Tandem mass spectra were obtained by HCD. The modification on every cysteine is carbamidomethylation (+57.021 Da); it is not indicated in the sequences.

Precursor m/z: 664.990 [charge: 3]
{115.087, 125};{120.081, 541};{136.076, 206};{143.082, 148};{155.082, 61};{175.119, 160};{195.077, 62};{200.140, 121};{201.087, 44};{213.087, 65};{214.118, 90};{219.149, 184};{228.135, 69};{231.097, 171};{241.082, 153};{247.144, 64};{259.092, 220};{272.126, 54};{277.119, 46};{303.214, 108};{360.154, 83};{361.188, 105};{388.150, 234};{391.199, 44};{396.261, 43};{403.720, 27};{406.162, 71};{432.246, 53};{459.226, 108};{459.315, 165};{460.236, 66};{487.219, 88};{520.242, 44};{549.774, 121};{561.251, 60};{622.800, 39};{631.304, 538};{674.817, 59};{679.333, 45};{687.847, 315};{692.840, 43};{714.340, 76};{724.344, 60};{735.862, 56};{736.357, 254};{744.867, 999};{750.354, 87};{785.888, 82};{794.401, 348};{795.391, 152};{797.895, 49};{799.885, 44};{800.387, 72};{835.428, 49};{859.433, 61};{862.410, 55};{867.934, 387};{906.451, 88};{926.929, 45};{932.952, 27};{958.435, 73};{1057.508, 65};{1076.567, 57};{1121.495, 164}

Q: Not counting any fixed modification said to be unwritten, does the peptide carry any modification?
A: The answer is no.

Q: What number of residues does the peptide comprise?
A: 15 residues long.

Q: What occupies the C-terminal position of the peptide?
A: Arginine (R)

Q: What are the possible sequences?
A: EEFVNIYYETMDKRR - firm, 99%

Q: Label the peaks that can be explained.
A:
* 120.08 = immonium F
* 136.08 = immonium Y
* 175.12 = y1+
* 200.14 = internal-NI-CO
* 214.12 = internal-VN
* 219.15 = internal-FV-CO
* 228.14 = internal-NI
* 231.10 = a2+
* 241.08 = b2-H2O+
* 247.14 = internal-FV
* 259.09 = b2+
* 277.12 = internal-EF
* 361.19 = internal-FVN
* 388.15 = b3-H2O+
* 391.20 = internal-NIY
* 403.72 = y6++
* 406.16 = b3+
* 459.32 = y3+
* 487.22 = b4-H2O+
* 549.77 = y8++
* 631.30 = y9++
* 679.33 = y10-NH3++
* 687.85 = y10++
* 714.34 = b6-H2O+
* 735.86 = y11-H2O++
* 736.36 = y11-NH3++
* 744.87 = y11++
* 785.89 = y12-NH3++
* 794.40 = y12++
* 867.93 = y13++